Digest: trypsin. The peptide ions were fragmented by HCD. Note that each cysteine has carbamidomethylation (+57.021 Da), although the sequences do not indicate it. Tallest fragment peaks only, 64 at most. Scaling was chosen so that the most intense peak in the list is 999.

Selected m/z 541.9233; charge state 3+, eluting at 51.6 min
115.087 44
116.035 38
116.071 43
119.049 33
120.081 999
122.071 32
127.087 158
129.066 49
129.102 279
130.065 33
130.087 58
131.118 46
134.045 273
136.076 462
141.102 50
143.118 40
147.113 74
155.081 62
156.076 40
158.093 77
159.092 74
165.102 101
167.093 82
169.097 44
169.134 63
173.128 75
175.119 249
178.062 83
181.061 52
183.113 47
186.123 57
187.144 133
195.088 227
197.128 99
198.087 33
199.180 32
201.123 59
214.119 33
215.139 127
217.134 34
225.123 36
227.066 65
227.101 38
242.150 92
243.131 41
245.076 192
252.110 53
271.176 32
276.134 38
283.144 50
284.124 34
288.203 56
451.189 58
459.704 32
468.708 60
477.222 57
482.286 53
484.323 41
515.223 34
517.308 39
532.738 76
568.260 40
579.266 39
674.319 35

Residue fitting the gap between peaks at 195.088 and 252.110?
A gap of 57.022 fits glycine (G), residue mass 57.021.

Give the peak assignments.
| m/z | ion |
|---|---|
| 134.045 | y1 +D |
| 195.088 | b2 +GH |
| 252.110 | b3 +G |
| 674.319 | b6 +VWH |
| 468.708 | b8(2+) +FD |
| 532.738 | b9(2+) +Q |
| 568.260 | b10(2+) +A |
| 116.035 | y1-H2O |
| 245.076 | y2-H2O |
| 459.704 | b8-H2O(2+) |
| 167.093 | a2 |
| 120.081 | imm. F |
| 159.092 | imm. W |

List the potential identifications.
GHGVWHFDQALLED [firm]

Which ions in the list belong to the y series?
y1.

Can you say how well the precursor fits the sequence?
With a calculated m/z of 541.9232, the error comes to +0.2 ppm.